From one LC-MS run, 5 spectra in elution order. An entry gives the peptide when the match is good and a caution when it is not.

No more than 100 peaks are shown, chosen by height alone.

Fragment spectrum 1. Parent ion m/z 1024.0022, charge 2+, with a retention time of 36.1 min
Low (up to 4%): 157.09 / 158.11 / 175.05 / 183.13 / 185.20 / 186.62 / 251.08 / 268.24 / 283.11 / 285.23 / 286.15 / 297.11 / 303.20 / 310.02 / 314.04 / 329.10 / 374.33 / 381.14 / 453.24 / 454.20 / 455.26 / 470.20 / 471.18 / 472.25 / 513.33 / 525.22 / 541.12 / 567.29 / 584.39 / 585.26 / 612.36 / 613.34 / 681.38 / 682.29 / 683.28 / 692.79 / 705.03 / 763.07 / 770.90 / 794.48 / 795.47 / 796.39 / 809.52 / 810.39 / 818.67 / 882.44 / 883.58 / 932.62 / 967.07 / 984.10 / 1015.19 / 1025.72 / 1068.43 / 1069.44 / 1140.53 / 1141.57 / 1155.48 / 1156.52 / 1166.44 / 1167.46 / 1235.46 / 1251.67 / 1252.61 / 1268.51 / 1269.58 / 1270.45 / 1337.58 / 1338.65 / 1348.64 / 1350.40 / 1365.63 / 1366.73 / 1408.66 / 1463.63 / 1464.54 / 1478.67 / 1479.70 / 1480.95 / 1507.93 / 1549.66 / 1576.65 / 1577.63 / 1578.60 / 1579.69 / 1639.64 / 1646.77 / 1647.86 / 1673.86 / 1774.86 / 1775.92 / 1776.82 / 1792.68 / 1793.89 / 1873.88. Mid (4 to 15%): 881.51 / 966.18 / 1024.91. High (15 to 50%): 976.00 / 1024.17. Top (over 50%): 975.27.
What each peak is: y4 at 471.18; y8 at 881.51; y13-98 at 1337.58; y14-98 at 1408.66; y15-98 at 1479.70; b7-98 at 681.38; b11-98 at 1068.43; b12-98 at 1155.48; b14-98 at 1365.63; b15-98 at 1478.67; b17-98 at 1646.77; b18-98 at 1774.86; precursor-98^2 at 975.27; precursor-18^2 at 1015.19; y4+i at 472.25; b7-98+i at 682.29; y8+i at 882.44; b11-98+i at 1069.44; b12-98+i at 1156.52; y13-98+i at 1338.65; b14-98+i at 1366.73; b18-98+i at 1775.92
Sequence: LAERAAS(+79.97)QGSDSPLLPAQR - 40%; else LAERAASQGS(+79.97)DSPLLPAQR - 15%

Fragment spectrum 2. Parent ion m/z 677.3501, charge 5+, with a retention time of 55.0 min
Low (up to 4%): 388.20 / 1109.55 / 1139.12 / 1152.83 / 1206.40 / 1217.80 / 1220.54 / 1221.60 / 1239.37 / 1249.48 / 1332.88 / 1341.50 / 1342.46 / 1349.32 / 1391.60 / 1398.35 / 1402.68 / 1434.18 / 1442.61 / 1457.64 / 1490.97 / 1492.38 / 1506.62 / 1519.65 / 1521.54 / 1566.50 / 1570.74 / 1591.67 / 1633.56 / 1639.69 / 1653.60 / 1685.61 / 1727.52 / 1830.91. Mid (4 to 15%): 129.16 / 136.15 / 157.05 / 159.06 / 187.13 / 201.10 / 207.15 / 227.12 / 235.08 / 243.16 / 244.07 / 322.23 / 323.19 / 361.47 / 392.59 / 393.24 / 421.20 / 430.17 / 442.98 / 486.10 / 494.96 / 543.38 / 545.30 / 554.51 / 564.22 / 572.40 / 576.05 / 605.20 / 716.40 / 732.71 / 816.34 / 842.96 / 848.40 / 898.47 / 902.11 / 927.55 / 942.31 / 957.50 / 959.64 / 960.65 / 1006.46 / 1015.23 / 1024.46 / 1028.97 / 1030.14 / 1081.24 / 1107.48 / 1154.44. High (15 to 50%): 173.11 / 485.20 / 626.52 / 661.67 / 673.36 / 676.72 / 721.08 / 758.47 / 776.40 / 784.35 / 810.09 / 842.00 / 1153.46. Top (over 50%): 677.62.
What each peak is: y4 at 430.17; y8 at 784.35; y10^2 at 485.20; y14 at 1391.60; y16^2 at 810.09; y17^3 at 564.22; y18^2 at 902.11; y19^2 at 959.64; y20^2 at 1024.46; y21^2 at 1081.24; y21^3 at 721.08; b9 at 1006.46; b10 at 1107.48; b10^2 at 554.51; b11 at 1220.54; b13^2 at 732.71; b22^2 at 1206.40; b29^2 at 1519.65; y1-18 at 157.05; y20-18^2 at 1015.23; b11+i at 1221.60
Sequence: TQGRTEVSFTLNEDLANIHDIGGKPASVSAPR at M+2 - 95%
Modifications: none
Chemical formula: C144H234N44O50
Bond coverage: 13 of 31

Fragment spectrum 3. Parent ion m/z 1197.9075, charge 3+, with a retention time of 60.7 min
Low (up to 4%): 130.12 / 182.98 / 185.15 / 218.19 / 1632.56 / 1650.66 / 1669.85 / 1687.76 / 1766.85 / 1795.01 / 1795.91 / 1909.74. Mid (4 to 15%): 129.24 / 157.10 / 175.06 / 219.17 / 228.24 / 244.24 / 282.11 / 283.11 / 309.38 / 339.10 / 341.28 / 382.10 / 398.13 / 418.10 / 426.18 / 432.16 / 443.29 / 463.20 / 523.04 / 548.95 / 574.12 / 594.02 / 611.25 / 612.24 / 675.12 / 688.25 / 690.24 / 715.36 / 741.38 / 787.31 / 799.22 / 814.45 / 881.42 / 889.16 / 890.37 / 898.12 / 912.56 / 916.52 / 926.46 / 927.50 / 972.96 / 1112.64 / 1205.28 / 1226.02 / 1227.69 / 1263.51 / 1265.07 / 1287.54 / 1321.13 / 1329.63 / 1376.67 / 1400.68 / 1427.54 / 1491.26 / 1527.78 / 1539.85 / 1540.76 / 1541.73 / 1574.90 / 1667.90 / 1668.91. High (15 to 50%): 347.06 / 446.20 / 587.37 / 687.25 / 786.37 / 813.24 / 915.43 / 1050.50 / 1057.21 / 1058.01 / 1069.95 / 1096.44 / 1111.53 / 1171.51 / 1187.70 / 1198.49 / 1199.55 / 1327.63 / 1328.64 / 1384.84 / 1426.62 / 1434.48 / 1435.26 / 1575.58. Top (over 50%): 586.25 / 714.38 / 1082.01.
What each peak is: y2 at 218.19; y4 at 432.16; y10 at 1096.44; y10^2 at 548.95; y20^2 at 1057.21; y22^2 at 1171.51; y24^2 at 1263.51; y25^2 at 1321.13; y27^2 at 1434.48; y28^2 at 1491.26; y30^2 at 1575.58; y30^3 at 1050.50; y31^2 at 1632.56; b2 at 185.15; b5 at 443.29; b7 at 611.25; b33^2 at 1687.76; y1-18 at 129.24; b5-17 at 426.18; a2 at 157.10; a3 at 244.24; y15^2 or y23-18^3 at 813.24
Sequence: LASGNPAIVQDAIVESSEGEAAQQ(+0.98)EPEHGEDTIAK - 35%; else LASGNPAIVQDAIVESSEGEAAQ(+0.98)QEPEHGEDTIAK - 35%; else LASGNPAIVQDAIVESSEGEAAQQEPEHGEDTIAK at M+1 - 15%

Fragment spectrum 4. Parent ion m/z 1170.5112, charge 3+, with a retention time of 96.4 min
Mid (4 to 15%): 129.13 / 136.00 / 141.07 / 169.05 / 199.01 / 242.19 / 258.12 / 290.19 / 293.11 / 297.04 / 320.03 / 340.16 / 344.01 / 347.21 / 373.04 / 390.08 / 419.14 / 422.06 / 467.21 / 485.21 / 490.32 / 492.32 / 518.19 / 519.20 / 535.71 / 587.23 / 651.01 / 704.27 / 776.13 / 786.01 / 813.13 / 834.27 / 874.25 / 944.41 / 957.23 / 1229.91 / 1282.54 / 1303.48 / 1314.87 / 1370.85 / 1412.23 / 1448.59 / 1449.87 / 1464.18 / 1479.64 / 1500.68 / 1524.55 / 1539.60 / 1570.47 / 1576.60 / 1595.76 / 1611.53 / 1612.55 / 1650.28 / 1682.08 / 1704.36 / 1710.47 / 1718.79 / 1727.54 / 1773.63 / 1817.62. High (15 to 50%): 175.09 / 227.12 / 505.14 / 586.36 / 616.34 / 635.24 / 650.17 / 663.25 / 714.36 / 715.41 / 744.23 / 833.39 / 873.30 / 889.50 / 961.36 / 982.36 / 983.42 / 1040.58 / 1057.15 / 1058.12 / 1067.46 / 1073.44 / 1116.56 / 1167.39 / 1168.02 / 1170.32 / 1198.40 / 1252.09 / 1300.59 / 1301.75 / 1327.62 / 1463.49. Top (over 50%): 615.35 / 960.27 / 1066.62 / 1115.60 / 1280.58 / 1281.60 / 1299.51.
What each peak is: y1 at 175.09; y2 at 290.19; y3 at 419.14; y4 at 518.19; y5 at 615.35; y6 at 744.23; y7 at 873.30; y8 at 960.27; y9 at 1073.44; y11 at 1299.51; y11^2 at 650.17; y14 at 1710.47; y19^2 at 1115.60; y21^2 at 1229.91; b2 at 242.19; b5 at 663.25; b9 at 1167.39; b10 at 1280.58; b12 at 1448.59; b13 at 1595.76; y17-98^2 at 982.36; y25-18^2 at 1479.64; b18-98^2 at 1057.15; a5 at 635.24; y19-98^2 or y18^2 at 1066.62; Y immonium at 136.00; y5+i at 616.34; y7+i at 874.25; y8+i at 961.36; b10+i at 1281.60; y11+i at 1300.59
Sequence: LKYEEPEYDIPAFGFDS(+79.97)EPELSEEPVEDR - 85%
Modifications: phosphorylation on S17
Chemical formula: C154H222N33O59P
Bond coverage: 18 of 28

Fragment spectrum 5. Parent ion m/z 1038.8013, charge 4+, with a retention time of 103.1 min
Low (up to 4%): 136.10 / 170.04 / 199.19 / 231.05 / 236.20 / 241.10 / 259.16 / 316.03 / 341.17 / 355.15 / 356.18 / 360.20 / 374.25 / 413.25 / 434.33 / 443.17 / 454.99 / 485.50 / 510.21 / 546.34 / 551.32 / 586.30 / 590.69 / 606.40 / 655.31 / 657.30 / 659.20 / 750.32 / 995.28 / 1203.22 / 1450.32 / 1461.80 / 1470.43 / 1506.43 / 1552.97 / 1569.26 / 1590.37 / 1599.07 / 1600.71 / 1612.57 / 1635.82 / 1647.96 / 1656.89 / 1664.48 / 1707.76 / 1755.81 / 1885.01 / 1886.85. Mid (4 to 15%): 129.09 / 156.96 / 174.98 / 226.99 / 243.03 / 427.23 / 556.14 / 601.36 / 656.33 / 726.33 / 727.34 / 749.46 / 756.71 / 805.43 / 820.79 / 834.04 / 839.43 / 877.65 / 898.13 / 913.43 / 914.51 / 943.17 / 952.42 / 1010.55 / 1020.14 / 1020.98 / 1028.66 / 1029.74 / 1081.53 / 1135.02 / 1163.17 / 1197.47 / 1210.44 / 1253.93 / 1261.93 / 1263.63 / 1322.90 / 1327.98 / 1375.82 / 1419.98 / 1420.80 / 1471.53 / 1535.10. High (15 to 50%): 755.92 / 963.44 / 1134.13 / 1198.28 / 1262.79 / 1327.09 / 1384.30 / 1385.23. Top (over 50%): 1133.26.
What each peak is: y5 at 601.36; y10^2 at 586.30; y14^2 at 834.04; y15^2 at 877.65; y17^2 at 963.44; y18^2 at 1020.14; y20^2 at 1133.26; y20^3 at 755.92; y22^2 at 1261.93; y23^2 at 1327.09; y24^2 at 1384.30; y25^2 at 1419.98; y26^2 at 1470.43; b5 at 556.14; b6 at 655.31; b7 at 726.33; b8 at 839.43; b9 at 952.42; b10 at 1081.53; b12^2 at 656.33; b14^2 at 749.46; b17 at 1885.01; b17^2 at 943.17; b21^2 at 1163.17; y1-18 at 129.09
Sequence: IKQADVALLEETADEEEPELTASLPRELTLQDVELLK at M+3 - 99%
Modifications: none
Chemical formula: C181H302N44O66
Bond coverage: 19 of 36

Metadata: Source organism: Homo sapiens. Sample details: strain: MDA-MB-231; material: cell lysate; treatment: plated on fibrillar type I collagen; time: 90 min on collagen; extract: anti-GFP immunoprecipitation (GFP-Trap), on-bead digest. Proteolytic enzyme: trypsin. Setup: Orbitrap Fusion, HCD. Low-resolution MS/MS; allow 0.5 m/z on fragment masses.